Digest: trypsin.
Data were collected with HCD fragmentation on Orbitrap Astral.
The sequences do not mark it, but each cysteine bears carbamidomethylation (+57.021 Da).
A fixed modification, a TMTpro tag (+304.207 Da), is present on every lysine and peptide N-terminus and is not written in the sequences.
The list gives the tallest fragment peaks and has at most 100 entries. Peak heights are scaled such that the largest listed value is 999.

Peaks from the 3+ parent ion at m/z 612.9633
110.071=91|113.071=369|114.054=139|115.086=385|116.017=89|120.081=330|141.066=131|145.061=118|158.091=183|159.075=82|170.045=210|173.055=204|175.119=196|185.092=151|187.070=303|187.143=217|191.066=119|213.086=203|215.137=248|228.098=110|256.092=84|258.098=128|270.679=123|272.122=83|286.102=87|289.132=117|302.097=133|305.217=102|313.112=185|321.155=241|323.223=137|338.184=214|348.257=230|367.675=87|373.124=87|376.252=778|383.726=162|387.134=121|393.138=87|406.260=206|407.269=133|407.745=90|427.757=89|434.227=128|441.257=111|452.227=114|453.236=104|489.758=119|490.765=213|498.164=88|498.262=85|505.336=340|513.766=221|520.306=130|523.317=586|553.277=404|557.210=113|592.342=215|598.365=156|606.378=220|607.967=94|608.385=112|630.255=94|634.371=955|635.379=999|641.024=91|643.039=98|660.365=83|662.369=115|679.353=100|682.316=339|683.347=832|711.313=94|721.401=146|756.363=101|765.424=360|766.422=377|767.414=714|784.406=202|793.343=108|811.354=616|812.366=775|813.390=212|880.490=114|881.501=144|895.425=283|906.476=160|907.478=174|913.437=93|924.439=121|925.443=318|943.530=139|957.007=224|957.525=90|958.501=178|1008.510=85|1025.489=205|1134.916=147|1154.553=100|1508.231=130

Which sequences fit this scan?
AFCETLEETNYR
P(correct): 99%

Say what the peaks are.
120.081: imm. F, 158.091: y1-NH3, 175.119: y1, 305.217: whole tag, 321.155: y2-NH3, 338.184: y2, 348.257: a1, 376.252: b1, 452.227: y3, 523.317: b2, 553.277: y4, 682.316: y5, 683.347: b3, 793.343: y6-H2O, 811.354: y6, 895.425: b5-H2O, 913.437: b5, 924.439: y7, 1008.510: b6-H2O, 1025.489: y8, 1154.553: y9

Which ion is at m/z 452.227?
The peak at m/z 452.227 is assigned to y3, which represents the last 3 residues (NYR), charge 1+.

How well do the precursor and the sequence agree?
The calculated value is m/z 612.9634, and the resulting error is -0.2 ppm.

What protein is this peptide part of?
Sorting nexin-16 (SNX16, P57768), residues 228 to 239.